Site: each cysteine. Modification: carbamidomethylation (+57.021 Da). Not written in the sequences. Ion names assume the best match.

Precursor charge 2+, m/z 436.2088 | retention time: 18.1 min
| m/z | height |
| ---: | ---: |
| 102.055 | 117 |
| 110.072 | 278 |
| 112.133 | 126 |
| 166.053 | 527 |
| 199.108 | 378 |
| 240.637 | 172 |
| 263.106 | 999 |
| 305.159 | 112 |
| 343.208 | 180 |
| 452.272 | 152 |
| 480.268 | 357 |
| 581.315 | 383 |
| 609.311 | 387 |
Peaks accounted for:
- 166.053: y1 +M(ox)
- 263.106: y2 +P
- 343.208: b3 +RSV
- 480.268: b4 +H
- 240.637: b4(2+)
- 609.311: b5 +E
- 305.159: b5(2+)
- 199.108: y2-CH4SO
- 452.272: a4
- 581.315: a5
- 102.055: immonium E
- 110.072: immonium H
Best candidate: RSVHEPM(ox) (secure)
Mods: oxidation on M7; Molecular formula: C35H58N12O12S; Explained intensity: 97%; Bonds covered: 4 of 6; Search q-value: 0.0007; Residues the ladder does not order: R1-V3

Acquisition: Sample from Synechococcus elongatus PCC 7942 = FACHB-805. Sample conditions: strain: PCC 7942; material: isolated thylakoid membranes; genotype: wild type; medium: BG11; treatment: growth light (40 µmol photons m-2 s-1); time: 14 days. The peptides result from digestion with trypsin. Spectra were acquired on Q Exactive.